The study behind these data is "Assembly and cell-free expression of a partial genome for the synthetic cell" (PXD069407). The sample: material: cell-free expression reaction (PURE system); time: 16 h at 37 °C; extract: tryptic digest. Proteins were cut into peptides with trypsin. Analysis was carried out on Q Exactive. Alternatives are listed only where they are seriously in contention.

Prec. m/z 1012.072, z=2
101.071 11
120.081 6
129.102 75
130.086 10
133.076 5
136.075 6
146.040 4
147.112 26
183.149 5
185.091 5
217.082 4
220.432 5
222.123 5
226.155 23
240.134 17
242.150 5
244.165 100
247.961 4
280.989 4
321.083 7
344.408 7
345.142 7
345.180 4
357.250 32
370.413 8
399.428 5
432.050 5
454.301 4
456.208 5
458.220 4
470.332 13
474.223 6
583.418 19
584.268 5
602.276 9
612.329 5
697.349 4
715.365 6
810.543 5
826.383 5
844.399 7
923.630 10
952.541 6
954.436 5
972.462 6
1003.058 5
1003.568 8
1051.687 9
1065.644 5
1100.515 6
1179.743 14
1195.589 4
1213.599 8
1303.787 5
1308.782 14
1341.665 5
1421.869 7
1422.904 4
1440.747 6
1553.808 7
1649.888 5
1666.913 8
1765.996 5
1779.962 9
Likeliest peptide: EKSEQLEQQLQVLLLPK 0.99
Elemental formula: C90H155N23O29; Monoisotopic mass: 2022.1361 Da; Explained intensity: 84%; Cleavages seen: 15 of 16; Source protein: Peptide chain release factor 1 (prfA, P0A7I2); Location: 87-103; Measured neutral mass: 2022.129 Da; Order not shown by the fragments: E1-K2
Fragment annotation:
101.071,imm. Q
129.102,y1-H2O
130.086,y1-NH3
147.112,y1
217.082,internal-SE
226.155,y2-H2O
240.134,b2-H2O
242.150,internal-QL
244.165,y2
345.142,internal-SEQ
345.180,b3
357.250,y3
454.301,internal-LQVL
456.208,b4-H2O
458.220,internal-SEQL
470.332,y4
474.223,b4
583.418,y5
584.268,b5-H2O
602.276,b5
697.349,b6-H2O
715.365,b6
810.543,y7
826.383,b7-H2O
844.399,b7
923.630,y8
954.436,b8-H2O
972.462,b8
1003.058,p-H2O++
1003.568,p-NH3++
1051.687,y9
1100.515,b9
1179.743,y10
1195.589,b10-H2O
1213.599,b10
1308.782,y11
1341.665,b11
1421.869,y12
1440.747,b12
1553.808,b13
1649.888,b14-NH3
1666.913,b14
1765.996,y15
1779.962,b15